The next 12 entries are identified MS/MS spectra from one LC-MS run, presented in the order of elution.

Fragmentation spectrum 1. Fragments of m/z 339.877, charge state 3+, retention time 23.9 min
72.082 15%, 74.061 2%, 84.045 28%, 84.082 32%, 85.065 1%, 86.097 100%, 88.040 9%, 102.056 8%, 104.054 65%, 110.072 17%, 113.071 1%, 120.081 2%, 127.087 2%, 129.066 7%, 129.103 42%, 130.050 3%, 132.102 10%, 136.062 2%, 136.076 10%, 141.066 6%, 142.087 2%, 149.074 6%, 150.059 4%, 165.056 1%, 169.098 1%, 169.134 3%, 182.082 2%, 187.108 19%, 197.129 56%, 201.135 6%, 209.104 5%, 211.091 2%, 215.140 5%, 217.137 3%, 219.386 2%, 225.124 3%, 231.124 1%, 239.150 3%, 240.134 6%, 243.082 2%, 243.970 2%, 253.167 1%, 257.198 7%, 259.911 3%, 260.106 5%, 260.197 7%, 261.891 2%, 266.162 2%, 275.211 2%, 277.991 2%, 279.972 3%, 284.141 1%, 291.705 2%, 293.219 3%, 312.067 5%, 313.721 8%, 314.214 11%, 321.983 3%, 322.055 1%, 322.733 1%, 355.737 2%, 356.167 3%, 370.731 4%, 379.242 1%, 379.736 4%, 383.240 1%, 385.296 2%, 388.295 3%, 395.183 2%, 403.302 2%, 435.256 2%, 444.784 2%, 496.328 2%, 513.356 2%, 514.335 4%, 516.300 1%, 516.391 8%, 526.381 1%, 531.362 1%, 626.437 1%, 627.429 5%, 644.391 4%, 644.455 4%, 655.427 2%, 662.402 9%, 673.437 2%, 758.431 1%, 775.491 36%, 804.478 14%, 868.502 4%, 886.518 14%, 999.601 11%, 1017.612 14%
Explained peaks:
132.10,y1 +L
260.20,y2 +K
388.30,y3 +K
516.39,y4 +K
644.46,y5 +Q
322.73,y5++
775.49,y6 +M
444.78,y7++ +L
758.43,b6
886.52,b7 +K
627.43,y5-NH3
314.21,y5-NH3++
379.74,y6-NH3++
225.12,b2-H2O
356.17,b3-H2O
868.50,b7-H2O
435.26,b7-NH3++
102.06,a1
215.14,a2
257.20,internal-KK
260.11,internal-MQ
385.30,internal-KKK
513.36,internal-QKKK
516.30,internal-MQKK
84.05,immonium E-H2O
84.08,immonium K-NH3
86.10,immonium L/I
104.05,immonium M
Interpretation: ELMQKKKL
Conf.: 0.99
Formula: C45H84N12O12S | Calculated mass: 1016.6052 Da

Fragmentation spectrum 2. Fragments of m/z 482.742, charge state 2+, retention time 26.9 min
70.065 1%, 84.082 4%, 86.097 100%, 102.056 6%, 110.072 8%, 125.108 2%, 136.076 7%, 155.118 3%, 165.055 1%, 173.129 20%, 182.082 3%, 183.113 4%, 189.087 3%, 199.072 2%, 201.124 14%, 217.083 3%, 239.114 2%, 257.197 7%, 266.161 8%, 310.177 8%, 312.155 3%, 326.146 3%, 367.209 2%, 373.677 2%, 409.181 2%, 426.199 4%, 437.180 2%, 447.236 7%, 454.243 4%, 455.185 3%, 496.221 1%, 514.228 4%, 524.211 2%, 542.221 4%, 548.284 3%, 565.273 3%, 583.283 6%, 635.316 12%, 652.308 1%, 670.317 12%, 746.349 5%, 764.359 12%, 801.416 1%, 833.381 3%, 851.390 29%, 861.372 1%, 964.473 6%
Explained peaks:
182.08,y1 +Y
310.18,y2 +K
447.24,y3 +H
548.28,y4 +T
635.32,y5 +S
764.36,y6 +E
851.39,y7 +S
426.20,y7++
201.12,b2 +LS
746.35,y6-H2O
373.68,y6-H2O++
833.38,y7-H2O
183.11,b2-H2O
312.16,b3-H2O
173.13,a2
964.47,parent
189.09,internal-ST
199.07,internal-SE-H2O
217.08,internal-SE
239.11,internal-TH
266.16,internal-HK
326.15,internal-STH
367.21,internal-THK
454.24,internal-STHK
84.08,immonium K-NH3
86.10,immonium L/I
102.06,immonium E
110.07,immonium H
136.08,immonium Y
Interpretation: LSESTHKY
Conf.: 0.99
Formula: C42H65N11O15 | Calculated mass: 963.4662 Da

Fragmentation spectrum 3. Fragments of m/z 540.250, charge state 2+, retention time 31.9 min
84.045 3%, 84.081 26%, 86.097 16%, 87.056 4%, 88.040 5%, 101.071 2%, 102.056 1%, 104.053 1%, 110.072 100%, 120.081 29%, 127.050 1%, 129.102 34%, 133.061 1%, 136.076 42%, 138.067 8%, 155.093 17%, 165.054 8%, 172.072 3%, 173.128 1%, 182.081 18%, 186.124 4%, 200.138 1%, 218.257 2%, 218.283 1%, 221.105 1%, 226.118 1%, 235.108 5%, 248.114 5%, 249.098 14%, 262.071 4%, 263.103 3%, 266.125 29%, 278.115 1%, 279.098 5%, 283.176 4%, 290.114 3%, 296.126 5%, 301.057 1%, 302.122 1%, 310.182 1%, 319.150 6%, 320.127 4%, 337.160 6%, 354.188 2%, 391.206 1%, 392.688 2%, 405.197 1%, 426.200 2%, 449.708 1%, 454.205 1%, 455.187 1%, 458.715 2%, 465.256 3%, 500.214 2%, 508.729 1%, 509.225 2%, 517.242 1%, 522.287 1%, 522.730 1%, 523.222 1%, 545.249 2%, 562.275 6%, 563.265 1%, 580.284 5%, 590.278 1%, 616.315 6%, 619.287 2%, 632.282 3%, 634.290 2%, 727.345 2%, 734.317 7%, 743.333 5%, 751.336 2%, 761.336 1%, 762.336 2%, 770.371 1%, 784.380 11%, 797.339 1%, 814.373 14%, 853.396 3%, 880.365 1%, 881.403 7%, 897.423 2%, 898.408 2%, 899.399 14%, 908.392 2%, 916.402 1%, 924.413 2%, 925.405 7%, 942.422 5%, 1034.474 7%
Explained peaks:
182.08,y1 +Y
296.13,y2 +N
500.21,y4 +FG
743.33,y6 +KD
814.37,y7 +A
942.42,y8 +Q
266.13,b2 +HQ
337.16,b3 +A
465.26,b4 +K
580.28,b5 +D
727.35,b6 +F
784.38,b7 +G
392.69,b7++
898.41,b8 +N
449.71,b8++
278.12,y2-H2O
279.10,y2-NH3
797.34,y7-NH3
924.41,y8-H2O
925.41,y8-NH3
248.11,b2-H2O
249.10,b2-NH3
319.15,b3-H2O
562.28,b5-H2O
563.27,b5-NH3
881.40,b8-NH3
172.07,internal-GN
200.14,internal-AK
235.11,internal-DF-CO
263.10,internal-DF
84.05,immonium Q-NH3
84.08,immonium K-NH3
87.06,immonium N
88.04,immonium D
101.07,immonium Q
110.07,immonium H
120.08,immonium F
136.08,immonium Y
Interpretation: HQAKDFGNY
Conf.: 0.99
Formula: C48H66N14O15 | Calculated mass: 1078.4832 Da

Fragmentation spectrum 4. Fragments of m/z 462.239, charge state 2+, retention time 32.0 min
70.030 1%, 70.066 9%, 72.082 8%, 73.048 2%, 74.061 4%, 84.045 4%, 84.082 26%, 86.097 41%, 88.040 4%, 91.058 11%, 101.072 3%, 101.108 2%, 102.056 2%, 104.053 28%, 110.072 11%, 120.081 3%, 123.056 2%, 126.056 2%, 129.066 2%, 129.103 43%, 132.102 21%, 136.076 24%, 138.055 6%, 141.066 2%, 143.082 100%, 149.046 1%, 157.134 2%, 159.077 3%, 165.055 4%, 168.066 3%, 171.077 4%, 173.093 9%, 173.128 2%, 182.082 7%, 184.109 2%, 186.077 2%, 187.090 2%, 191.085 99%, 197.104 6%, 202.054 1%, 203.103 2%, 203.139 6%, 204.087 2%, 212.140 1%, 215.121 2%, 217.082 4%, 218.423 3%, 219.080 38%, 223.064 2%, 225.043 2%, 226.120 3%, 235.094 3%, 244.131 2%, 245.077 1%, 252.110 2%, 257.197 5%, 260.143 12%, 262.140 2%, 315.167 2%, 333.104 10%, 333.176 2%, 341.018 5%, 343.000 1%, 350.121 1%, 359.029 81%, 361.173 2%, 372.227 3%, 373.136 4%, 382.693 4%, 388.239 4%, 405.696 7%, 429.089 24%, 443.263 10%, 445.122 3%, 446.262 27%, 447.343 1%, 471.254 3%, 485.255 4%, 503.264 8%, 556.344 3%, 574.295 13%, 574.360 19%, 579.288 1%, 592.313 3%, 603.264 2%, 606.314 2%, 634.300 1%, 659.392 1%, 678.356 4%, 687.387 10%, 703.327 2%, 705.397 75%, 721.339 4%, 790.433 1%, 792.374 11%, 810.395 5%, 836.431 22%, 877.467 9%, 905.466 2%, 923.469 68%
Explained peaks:
132.10,y1 +L
203.14,y2 +A
446.26,y4 +KD
574.36,y5 +K
705.40,y6 +M
836.43,y7 +M
219.08,b2 +SM
350.12,b3 +M
606.31,b5 +KK
721.34,b6 +D
361.17,b6++
792.37,b7 +A
215.12,y4-NH3++
556.34,y5-H2O
687.39,y6-H2O
703.33,b6-H2O
191.09,a2
923.47,parent
315.17,internal-KDA
372.23,internal-KKD
388.24,internal-MKK
443.26,internal-KKDA
503.26,internal-MKKD
84.08,immonium K-NH3
86.10,immonium L/I
88.04,immonium D
101.11,immonium K
104.05,immonium M
Interpretation: SMMKKDAL
Conf.: 0.99
Formula: C38H70N10O12S2 | Calculated mass: 922.4616 Da

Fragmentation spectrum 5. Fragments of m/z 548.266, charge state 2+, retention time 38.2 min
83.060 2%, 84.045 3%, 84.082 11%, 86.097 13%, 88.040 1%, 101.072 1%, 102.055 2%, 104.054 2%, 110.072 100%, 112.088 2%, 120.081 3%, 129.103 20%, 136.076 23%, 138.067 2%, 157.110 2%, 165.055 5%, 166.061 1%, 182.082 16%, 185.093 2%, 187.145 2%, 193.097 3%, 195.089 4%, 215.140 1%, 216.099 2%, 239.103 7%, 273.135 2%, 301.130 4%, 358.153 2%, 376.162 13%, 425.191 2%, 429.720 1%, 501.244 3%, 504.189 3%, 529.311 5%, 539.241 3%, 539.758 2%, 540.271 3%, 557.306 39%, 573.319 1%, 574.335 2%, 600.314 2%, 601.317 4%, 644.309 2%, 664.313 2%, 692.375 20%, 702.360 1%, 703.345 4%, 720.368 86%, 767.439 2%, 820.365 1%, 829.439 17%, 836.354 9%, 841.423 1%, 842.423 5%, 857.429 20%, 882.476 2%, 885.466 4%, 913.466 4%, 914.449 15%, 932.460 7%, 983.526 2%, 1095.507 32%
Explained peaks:
182.08,y1 +Y
239.10,y2 +G
376.16,y3 +H
557.31,b5
720.37,b6 +Y
857.43,b7 +H
914.45,b8 +G
358.15,y3-H2O
820.37,y7-H2O
702.36,b6-H2O
703.35,b6-NH3
529.31,a5
692.38,a6
539.76,parent-NH3++
187.15,internal-TL-CO
195.09,internal-HG
215.14,internal-TL
273.14,internal-YH-CO
301.13,internal-YH
84.05,immonium E-H2O
86.10,immonium L/I
102.06,immonium E
110.07,immonium H
112.09,immonium R-NH3
136.08,immonium Y
Interpretation: RTLGEYHGY
Conf.: 0.99
Formula: C49H70N14O15 | Calculated mass: 1094.5145 Da

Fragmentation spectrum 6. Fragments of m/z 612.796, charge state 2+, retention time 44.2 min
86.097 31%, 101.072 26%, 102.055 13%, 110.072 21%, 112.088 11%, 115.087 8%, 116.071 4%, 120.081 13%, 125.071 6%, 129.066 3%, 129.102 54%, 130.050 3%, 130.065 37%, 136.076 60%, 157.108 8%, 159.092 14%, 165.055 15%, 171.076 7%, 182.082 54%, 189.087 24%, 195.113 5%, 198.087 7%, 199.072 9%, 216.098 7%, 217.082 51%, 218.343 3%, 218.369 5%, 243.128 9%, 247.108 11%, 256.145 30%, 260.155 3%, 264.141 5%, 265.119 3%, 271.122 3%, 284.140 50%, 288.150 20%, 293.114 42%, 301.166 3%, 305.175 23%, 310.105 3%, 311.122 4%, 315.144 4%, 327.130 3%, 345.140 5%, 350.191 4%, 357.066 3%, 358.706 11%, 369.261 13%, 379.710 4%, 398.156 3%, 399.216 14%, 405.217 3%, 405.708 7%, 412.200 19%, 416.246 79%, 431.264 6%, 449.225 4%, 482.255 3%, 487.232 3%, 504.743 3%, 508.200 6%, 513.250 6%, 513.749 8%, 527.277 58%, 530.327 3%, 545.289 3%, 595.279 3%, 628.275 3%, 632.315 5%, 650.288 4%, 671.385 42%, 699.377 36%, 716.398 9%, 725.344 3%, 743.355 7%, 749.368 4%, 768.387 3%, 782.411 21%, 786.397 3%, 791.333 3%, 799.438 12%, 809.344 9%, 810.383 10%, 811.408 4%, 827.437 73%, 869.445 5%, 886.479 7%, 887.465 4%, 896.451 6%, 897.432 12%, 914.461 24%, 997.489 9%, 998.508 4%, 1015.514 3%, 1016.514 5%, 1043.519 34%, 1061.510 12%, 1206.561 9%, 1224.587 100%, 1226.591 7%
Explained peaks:
182.08,y1 +Y
311.12,y2 +E
398.16,y3 +S
809.34,y6 +PWQ
288.15,b2 +RM
416.25,b3 +K
699.38,b5 +PW
350.19,b5++
827.44,b6 +Q
914.46,b7 +S
1043.52,b8 +E
293.11,y2-H2O
508.20,y4-H2O
791.33,y6-H2O
271.12,b2-NH3
399.22,b3-NH3
405.22,b6-H2O++
405.71,b6-NH3++
896.45,b7-H2O
897.43,b7-NH3
449.23,b7-NH3++
513.25,b8-H2O++
513.75,b8-NH3++
260.16,a2
671.39,a5
799.44,a6
1015.51,a8
1224.59,parent
327.13,internal-QSE-H2O
345.14,internal-QSE
412.20,internal-PWQ
628.28,internal-PWQSE
101.07,immonium Q
102.06,immonium E
112.09,immonium R-NH3
136.08,immonium Y
159.09,immonium W
Interpretation: RMKPWQSEY
Conf.: 0.99
Formula: C55H81N15O15S | Calculated mass: 1223.5757 Da

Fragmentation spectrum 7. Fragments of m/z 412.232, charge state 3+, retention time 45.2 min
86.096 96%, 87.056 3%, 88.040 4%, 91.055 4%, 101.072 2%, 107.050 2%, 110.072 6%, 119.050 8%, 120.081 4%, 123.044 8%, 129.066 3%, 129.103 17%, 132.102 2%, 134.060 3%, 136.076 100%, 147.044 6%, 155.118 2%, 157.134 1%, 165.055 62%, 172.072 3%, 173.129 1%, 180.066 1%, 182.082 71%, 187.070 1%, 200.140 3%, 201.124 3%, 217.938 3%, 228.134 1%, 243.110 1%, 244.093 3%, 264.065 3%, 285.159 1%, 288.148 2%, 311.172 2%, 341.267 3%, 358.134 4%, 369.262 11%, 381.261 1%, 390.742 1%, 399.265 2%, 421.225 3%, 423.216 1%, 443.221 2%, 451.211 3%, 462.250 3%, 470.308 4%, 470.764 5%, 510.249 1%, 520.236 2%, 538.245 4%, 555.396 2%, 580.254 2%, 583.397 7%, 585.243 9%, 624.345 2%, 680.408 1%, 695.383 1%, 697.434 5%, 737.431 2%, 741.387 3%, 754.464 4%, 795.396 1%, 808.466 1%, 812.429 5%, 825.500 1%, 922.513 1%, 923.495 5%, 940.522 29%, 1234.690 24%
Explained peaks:
182.08,y1 +Y
538.25,y5
200.14,b2 +KA
399.27,b4 +KA
470.31,b5 +A
583.40,b6 +L
697.43,b7 +N
754.46,b8 +G
825.50,b9 +A
940.52,b10 +D
470.76,b10++
520.24,y5-H2O
381.26,b4-H2O
680.41,b7-NH3
737.43,b8-NH3
808.47,b9-NH3
922.51,b10-H2O
923.50,b10-NH3
462.25,b10-NH3++
555.40,a6
101.07,internal-GA-CO
129.07,internal-GA
172.07,internal-NG
187.07,internal-AD
228.13,internal-LN
243.11,internal-NGA
244.09,internal-GAD
358.13,internal-NGAD
86.10,immonium L/I
87.06,immonium N
88.04,immonium D
136.08,immonium Y
Interpretation: KAKAALNGADIY
Conf.: 0.99
Formula: C55H91N15O17 | Calculated mass: 1233.6717 Da

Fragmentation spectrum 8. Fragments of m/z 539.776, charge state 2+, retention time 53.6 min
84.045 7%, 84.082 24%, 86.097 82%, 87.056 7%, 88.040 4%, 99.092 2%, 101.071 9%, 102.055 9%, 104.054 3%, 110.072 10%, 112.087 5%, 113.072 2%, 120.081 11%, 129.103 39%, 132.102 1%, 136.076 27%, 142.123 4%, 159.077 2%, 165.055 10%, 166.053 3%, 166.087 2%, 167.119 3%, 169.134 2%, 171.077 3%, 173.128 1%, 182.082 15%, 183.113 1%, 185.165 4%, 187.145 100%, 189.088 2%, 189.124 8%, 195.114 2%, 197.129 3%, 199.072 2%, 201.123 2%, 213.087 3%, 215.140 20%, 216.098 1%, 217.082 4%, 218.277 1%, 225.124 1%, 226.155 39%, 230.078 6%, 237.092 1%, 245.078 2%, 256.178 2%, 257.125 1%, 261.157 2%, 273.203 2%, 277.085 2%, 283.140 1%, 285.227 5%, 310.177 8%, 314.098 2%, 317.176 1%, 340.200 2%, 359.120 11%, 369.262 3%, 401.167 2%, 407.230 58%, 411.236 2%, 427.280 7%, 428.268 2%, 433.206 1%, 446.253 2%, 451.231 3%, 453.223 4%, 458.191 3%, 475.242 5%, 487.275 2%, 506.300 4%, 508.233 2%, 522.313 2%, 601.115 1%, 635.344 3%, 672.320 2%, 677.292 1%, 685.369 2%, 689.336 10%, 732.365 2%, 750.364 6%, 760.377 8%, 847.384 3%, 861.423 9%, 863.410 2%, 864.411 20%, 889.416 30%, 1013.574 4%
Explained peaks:
182.08,y1 +Y
310.18,y2 +K
407.23,y3 +P
506.30,y4 +V
635.34,y5 +E
750.36,y6 +D
864.41,y7 +N
215.14,b2 +TL
672.32,b6
732.37,y6-H2O
847.38,y7-NH3
197.13,b2-H2O
187.15,a2
217.08,internal-DE-CO
226.16,internal-PK
230.08,internal-ND
245.08,internal-DE
359.12,internal-NDE
458.19,internal-NDEV
84.05,immonium E-H2O
84.08,immonium K-NH3
86.10,immonium L/I
87.06,immonium N
88.04,immonium D
102.06,immonium E
136.08,immonium Y
Interpretation: TLNDEVPKY
Conf.: 0.99
Formula: C48H75N11O17 | Calculated mass: 1077.5342 Da

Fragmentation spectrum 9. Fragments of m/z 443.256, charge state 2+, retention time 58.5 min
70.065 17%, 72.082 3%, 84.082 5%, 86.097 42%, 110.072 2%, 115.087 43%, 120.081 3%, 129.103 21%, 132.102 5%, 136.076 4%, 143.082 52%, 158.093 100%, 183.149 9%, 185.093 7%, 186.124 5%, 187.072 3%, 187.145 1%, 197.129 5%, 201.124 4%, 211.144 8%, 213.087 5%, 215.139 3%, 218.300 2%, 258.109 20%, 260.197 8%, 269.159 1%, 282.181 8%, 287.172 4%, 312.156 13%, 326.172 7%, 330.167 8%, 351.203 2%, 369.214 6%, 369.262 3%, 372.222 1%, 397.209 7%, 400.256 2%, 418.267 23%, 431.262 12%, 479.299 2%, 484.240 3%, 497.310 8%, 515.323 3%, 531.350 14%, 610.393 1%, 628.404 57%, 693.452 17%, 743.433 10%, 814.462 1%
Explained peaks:
132.10,y1 +L
260.20,y2 +K
418.27,y4 +AS
531.35,y5 +L
628.40,y6 +P
743.43,y7 +D
372.22,y7++
814.46,y8 +A
143.08,b2 +AA
258.11,b3 +D
400.26,y4-H2O
201.12,y4-NH3++
610.39,y6-H2O
115.09,a2
183.15,internal-PL-CO
185.09,internal-DP-CO
187.07,internal-AD
211.14,internal-PL
213.09,internal-DP
282.18,internal-PLA
287.17,internal-ASK
326.17,internal-DPL
369.21,internal-PLAS
397.21,internal-ADPL
497.31,internal-PLASK
70.07,immonium P
84.08,immonium K-NH3
86.10,immonium L/I
Interpretation: AADPLASKL
Conf.: 0.99
Formula: C39H68N10O13 | Calculated mass: 884.4967 Da

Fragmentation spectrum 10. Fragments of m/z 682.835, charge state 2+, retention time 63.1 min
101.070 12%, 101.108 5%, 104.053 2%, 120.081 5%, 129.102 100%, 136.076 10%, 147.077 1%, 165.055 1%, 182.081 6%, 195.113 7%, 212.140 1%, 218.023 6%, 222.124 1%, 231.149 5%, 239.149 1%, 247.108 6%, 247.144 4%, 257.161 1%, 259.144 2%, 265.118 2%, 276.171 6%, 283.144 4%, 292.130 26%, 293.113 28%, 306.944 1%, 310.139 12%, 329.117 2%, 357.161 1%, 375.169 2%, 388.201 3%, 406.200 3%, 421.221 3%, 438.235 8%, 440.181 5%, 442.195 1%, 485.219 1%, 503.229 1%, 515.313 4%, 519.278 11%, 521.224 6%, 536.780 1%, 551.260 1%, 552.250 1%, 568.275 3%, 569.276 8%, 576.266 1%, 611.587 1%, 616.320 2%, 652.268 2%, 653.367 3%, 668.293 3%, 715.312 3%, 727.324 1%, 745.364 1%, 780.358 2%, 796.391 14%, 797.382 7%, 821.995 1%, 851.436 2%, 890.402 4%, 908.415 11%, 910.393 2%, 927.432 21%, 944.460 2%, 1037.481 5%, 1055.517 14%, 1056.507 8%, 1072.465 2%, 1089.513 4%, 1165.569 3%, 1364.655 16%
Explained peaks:
182.08,y1 +Y
310.14,y2 +Q
438.24,y3 +K
569.28,y4 +M
797.38,y6 +ID
1089.51,y8 +YE
276.17,b2 +KF
568.28,b4 +YE
796.39,b6 +ID
927.43,b7 +M
1055.52,b8 +K
292.13,y2-H2O
293.11,y2-NH3
552.25,y4-NH3
780.36,y6-NH3
908.42,y7-H2O
1072.47,y8-NH3
259.14,b2-NH3
421.22,b3-H2O
551.26,b4-NH3
910.39,b7-NH3
1165.57,b9-H2O
101.11,a1
1364.66,parent
375.17,internal-DMK
388.20,internal-MKQ
406.20,internal-YEI
440.18,internal-FYE
503.23,internal-DMKQ
521.22,internal-YEID
101.07,immonium Q
104.05,immonium M
120.08,immonium F
136.08,immonium Y
Interpretation: KFYEIDMKQY
Conf.: 0.99
Formula: C64H93N13O18S | Calculated mass: 1363.6482 Da

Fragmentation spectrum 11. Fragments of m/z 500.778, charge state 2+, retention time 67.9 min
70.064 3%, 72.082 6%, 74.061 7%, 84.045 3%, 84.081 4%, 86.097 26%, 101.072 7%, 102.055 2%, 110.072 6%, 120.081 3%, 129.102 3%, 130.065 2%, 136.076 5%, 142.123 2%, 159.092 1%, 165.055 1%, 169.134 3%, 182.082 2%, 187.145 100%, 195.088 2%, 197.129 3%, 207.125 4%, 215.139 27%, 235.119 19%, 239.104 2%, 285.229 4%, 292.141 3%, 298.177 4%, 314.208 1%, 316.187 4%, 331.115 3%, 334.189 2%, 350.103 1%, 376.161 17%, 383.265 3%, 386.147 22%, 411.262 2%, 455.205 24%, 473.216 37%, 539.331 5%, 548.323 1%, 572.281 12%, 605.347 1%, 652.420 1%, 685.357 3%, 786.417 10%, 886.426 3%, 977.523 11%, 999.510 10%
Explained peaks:
182.08,y1 +Y
239.10,y2 +G
376.16,y3 +H
473.22,y4 +P
572.28,y5 +V
786.42,y7 +TI
215.14,b2 +TL
316.19,b3 +T
455.21,y4-H2O
197.13,b2-H2O
298.18,b3-H2O
411.26,b4-H2O
74.06,a1
187.15,a2
195.09,internal-HG
207.13,internal-PH-CO
235.12,internal-PH
292.14,internal-PHG
314.21,internal-TIV
334.19,internal-VPH
70.06,immonium P
72.08,immonium V
86.10,immonium L/I
110.07,immonium H
136.08,immonium Y
Interpretation: TLTIVPHGY
Conf.: 0.99
Formula: C47H73N11O13 | Calculated mass: 999.5389 Da

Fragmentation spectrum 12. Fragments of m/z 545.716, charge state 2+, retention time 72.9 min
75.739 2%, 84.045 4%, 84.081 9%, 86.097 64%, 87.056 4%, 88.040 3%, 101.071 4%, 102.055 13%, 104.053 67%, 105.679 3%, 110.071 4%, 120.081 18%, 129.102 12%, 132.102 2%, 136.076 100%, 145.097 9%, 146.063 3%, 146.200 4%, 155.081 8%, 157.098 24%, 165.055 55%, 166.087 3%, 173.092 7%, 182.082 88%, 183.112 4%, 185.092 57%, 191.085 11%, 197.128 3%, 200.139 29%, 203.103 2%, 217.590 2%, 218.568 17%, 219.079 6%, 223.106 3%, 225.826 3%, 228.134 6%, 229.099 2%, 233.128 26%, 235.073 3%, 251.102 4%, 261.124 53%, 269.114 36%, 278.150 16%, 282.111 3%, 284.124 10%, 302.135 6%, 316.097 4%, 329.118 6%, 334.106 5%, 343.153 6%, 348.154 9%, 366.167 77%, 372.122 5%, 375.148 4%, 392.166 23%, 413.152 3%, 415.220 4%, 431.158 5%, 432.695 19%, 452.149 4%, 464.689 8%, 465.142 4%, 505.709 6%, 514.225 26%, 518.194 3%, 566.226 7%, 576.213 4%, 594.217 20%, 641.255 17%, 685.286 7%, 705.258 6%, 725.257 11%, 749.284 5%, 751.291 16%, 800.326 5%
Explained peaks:
182.08,y1 +Y
269.11,y2 +S
366.17,y3 +P
219.08,b2 +MS
334.11,b3 +D
431.16,b4 +P
594.22,b5 +Y
725.26,b6 +M
251.10,y2-H2O
348.15,y3-H2O
316.10,b3-H2O
413.15,b4-H2O
576.21,b5-H2O
191.09,a2
566.23,a5
392.17,internal-PYM
88.04,immonium D
104.05,immonium M
136.08,immonium Y
Interpretation: MSDPYMPSY
Conf.: 0.99
Formula: C48H67N9O16S2 | Calculated mass: 1089.4147 Da

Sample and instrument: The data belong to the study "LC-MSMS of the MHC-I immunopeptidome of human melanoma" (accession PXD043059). This sample is of Homo sapiens origin. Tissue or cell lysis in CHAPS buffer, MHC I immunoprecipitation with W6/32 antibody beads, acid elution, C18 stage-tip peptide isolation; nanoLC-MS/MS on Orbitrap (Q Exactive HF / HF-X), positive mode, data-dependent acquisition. Recorded for this sample: extract: MHC class I immunoprecipitated peptides. The analysis was done without digesting the sample with a protease.